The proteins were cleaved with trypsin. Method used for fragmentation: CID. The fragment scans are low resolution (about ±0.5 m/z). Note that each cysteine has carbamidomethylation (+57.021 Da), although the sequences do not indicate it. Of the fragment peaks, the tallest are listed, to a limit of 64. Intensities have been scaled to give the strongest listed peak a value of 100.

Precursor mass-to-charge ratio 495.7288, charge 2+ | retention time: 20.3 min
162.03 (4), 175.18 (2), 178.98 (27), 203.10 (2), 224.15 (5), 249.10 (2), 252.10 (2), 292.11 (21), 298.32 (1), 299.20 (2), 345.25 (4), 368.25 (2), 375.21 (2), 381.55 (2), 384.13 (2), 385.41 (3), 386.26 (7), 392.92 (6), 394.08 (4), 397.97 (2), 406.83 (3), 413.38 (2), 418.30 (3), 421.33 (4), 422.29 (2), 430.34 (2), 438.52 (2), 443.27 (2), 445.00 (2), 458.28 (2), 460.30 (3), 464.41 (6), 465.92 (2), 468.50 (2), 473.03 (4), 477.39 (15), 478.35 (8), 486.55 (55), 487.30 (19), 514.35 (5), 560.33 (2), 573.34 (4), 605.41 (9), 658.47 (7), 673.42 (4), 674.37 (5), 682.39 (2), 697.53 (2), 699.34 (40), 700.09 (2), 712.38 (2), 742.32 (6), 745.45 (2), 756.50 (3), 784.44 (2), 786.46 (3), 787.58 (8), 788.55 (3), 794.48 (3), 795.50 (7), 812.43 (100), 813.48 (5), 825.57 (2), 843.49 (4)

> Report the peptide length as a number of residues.
Length: 8 residues.

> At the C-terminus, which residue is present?
Cysteine, i.e. C.

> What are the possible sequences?
FTHQGQIC
Conf.: 99%

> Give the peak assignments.
178.98 y1, 249.10 b2, 292.11 y2, 368.25 b3-H2O, 386.26 b3, 460.30 y4-NH3, 477.39 y4, 486.55 parent-H2O++, 514.35 b4, 605.41 y5, 699.34 b6, 742.32 y6, 794.48 b7-H2O, 795.50 b7-NH3, 812.43 b7, 813.48 b7 isotope, 843.49 y7

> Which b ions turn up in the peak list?
b2, b3, b4, b6 and b7.